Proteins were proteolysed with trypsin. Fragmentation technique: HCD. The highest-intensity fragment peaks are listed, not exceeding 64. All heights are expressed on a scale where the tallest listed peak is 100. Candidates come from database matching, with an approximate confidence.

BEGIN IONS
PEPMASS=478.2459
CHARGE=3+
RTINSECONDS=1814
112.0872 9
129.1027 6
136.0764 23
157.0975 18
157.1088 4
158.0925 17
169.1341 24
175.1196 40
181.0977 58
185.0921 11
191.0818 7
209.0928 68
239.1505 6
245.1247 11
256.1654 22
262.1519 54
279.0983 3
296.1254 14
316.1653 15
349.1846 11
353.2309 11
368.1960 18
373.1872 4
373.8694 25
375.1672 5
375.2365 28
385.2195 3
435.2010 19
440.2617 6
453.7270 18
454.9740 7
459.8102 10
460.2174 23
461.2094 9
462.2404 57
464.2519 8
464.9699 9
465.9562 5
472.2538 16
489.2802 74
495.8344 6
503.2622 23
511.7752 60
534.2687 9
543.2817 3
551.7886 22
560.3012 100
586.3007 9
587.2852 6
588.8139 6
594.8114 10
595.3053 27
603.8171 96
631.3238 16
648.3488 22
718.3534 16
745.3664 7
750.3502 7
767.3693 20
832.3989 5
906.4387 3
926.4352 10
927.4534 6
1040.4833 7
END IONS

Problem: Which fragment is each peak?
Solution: {"175.1196": "y1+ +R", "262.1519": "y2+ +S", "375.2365": "y3+ +L", "489.2802": "y4+ +N", "767.3693": "y6+ +YD", "462.2404": "y7++ +R", "511.7752": "y8++ +V", "560.3012": "y9++ +P", "373.8694": "y9+++", "603.8171": "y10++ +S", "157.1088": "y1-H2O+", "158.0925": "y1-NH3+", "245.1247": "y2-NH3+", "472.2538": "y4-NH3+", "587.2852": "y5-NH3+", "750.3502": "y6-NH3+", "906.4387": "y7-NH3+", "453.7270": "y7-NH3++", "503.2622": "y8-NH3++", "551.7886": "y9-NH3++", "594.8114": "y10-H2O++", "595.3053": "y10-NH3++", "209.0928": "b2-H2O+", "296.1254": "b3-H2O+", "648.3488": "b6-H2O+", "926.4352": "b8-H2O+", "1040.4833": "b9-H2O+", "157.0975": "internal PS-CO", "185.0921": "internal PS", "279.0983": "internal YD", "353.2309": "internal PVR", "435.2010": "internal RYD", "440.2617": "internal SPVR", "534.2687": "internal VRYD", "631.3238": "internal PVRYD", "745.3664": "internal PVRYDN", "112.0872": "imm R-NH3", "136.0764": "imm Y"}

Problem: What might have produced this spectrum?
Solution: EPSPVRYDNLSR 99%